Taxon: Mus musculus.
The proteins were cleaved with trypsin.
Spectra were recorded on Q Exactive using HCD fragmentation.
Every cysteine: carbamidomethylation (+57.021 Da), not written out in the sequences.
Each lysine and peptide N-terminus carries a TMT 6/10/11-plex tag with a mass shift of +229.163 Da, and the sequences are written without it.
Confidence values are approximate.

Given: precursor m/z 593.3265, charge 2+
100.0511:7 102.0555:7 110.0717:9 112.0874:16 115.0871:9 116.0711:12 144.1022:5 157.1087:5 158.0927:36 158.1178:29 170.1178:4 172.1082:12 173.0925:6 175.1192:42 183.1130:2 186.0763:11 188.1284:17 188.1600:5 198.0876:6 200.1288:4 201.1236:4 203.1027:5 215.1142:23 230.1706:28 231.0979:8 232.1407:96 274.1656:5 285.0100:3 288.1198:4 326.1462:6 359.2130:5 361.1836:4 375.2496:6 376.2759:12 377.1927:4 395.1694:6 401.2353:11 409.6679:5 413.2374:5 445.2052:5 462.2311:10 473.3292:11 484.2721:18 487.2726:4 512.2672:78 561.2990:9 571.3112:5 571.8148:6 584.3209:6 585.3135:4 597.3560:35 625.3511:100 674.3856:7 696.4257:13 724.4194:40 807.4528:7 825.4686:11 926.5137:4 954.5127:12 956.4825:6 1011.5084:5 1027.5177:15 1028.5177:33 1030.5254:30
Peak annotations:
b4 625.3511
y2 232.1407
b3 512.2672
y1 175.1192
b5 724.4194
y1-NH3 158.0927
a4 597.3560
tag ion 230.1706
y2-NH3 215.1142
a3 484.2721
imm R-NH3 112.0874
a5 696.4257
b7 954.5127
b6 825.4686
y4 462.2311
y5 561.2990
int TE 231.0979
b6-H2O 807.4528
y6 674.3856
imm E 102.0555
precursor-H2O^2+ 584.3209
int TE-CO 203.1027
y4-NH3 445.2052
y1-H2O 157.1087
a7 926.5137
y3 361.1836
int VT 201.1236
int TEG 288.1198
int VT-H2O 183.1130
First choice: D[Dehydrated]GQLVTEGR (85%)
Backbone bonds with an ion: 6 of 8; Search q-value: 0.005